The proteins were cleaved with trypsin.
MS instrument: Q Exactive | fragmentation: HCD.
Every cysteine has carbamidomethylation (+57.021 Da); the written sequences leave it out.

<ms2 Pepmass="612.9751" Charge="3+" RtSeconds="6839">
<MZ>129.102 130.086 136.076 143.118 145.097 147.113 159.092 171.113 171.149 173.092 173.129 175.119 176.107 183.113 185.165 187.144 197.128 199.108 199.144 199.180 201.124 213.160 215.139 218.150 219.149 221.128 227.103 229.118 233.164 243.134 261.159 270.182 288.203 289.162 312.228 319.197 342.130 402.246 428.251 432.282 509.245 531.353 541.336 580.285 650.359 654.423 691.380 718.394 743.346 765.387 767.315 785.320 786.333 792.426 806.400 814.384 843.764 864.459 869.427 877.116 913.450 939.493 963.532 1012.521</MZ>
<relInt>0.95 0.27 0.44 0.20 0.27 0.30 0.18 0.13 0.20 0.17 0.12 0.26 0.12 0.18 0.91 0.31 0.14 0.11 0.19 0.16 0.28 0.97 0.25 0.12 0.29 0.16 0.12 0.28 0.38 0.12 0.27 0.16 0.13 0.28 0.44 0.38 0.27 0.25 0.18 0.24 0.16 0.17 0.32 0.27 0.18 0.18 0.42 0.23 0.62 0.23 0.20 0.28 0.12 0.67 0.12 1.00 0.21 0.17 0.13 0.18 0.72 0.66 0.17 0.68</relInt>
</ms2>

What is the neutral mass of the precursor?
1835.903 Da = 3 × (m/z − 1.00728).

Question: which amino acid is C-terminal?
K, that is, lysine.

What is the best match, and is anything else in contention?
IDSPEDAGIFTCVLTAK
Confidence in the match: very high

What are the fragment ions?
129.102 (y1-H2O) | 130.086 (y1-NH3) | 147.113 (y1) | 201.124 (a2) | 218.150 (y2) | 229.118 (b2) | 319.197 (y3) | 342.130 (internal-PED) | 432.282 (y4) | 531.353 (y5) | 691.380 (y6) | 767.315 (b8-H2O) | 792.426 (y7) | 939.493 (y8)
Likely interfering peptide: VIVVAYANYGR, charge 2, m/z 612.84; its peaks: 175.119 (y1) | 213.160 (b2) | 312.228 (b3) | 509.245 (y4) | 580.285 (y5) | 743.346 (y6) | 814.384 (y7) | 913.450 (y8) | 1012.521 (y9)